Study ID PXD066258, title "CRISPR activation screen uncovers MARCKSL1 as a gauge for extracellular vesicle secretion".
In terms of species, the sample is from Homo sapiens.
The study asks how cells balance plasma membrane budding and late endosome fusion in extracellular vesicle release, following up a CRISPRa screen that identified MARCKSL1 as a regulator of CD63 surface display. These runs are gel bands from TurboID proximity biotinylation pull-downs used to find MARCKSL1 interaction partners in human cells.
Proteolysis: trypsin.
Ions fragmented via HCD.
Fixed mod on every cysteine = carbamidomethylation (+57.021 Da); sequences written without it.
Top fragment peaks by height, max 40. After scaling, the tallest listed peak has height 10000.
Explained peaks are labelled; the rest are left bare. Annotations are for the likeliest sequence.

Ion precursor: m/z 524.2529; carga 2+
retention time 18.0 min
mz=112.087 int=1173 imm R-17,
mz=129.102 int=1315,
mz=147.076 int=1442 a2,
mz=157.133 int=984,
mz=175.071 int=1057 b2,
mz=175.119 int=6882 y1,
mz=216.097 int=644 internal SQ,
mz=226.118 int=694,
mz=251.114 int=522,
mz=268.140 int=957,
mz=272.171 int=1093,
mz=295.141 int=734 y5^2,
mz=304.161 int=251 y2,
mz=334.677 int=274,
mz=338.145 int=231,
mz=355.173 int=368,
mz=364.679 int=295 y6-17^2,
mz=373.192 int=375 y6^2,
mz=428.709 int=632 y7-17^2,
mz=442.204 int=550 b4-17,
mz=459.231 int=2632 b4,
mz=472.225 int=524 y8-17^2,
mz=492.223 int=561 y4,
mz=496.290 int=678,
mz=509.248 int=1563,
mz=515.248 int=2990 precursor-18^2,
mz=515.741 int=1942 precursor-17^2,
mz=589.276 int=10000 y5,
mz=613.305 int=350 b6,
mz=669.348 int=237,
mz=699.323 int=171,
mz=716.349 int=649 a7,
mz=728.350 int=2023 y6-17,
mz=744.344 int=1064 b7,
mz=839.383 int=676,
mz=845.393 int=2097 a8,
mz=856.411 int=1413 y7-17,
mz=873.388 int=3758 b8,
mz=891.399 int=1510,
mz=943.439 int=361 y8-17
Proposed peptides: {"SSQRPGMER": "99%"}
Elemental formula: C40H70N16O15S
Calculated monoisotopic mass: 1046.4927 Da
Precursor mass error: -1.4 ppm
Bonds covered: 7 of 8
Protein: Protein PRRC2A (PRRC2A, P48634)
Position in protein: 1386-1394
Observed mass: 1046.491 Da